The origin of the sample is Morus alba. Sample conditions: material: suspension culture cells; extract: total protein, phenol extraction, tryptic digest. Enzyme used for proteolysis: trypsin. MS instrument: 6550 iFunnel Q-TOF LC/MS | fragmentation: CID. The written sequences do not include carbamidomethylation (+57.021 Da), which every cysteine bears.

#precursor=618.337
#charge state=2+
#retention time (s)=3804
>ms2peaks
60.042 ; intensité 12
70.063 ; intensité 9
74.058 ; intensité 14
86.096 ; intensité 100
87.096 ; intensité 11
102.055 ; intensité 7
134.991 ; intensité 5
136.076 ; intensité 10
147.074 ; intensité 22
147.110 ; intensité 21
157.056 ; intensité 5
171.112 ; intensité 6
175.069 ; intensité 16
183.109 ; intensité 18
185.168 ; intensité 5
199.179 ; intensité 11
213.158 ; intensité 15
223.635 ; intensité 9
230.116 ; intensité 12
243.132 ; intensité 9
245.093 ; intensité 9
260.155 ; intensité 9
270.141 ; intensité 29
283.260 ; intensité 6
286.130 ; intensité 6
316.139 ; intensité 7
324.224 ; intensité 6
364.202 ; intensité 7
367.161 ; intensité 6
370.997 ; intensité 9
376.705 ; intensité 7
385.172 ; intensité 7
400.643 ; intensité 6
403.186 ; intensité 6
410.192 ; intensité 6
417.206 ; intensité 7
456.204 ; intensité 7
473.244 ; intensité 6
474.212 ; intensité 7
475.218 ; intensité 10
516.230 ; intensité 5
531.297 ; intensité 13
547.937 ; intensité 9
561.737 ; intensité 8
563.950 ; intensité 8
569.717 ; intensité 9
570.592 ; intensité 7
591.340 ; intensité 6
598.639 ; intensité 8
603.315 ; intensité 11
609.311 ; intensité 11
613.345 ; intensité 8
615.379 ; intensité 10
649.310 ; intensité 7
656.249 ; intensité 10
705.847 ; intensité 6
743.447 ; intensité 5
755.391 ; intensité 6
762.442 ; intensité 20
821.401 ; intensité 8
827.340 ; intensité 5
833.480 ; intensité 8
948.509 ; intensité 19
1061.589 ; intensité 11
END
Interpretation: SSLDAFNQIIK
P(correct): 99%
Mods: none | Calculated mass: 1234.6558 Da | Matched intensity: 46% | Neutral mass: 1234.659 Da
Identified fragments: 147.11 y1, 615.38 y5, 762.44 y6, 833.48 y7, 948.51 y8, 1061.59 y9, 531.30 y9^2, 175.07 b2, 403.19 b4, 474.21 b5, 270.14 b3-18, 385.17 b4-18, 456.20 b5-18, 147.07 a2, 260.16 a3, 60.04 S immonium, 86.10 L/I immonium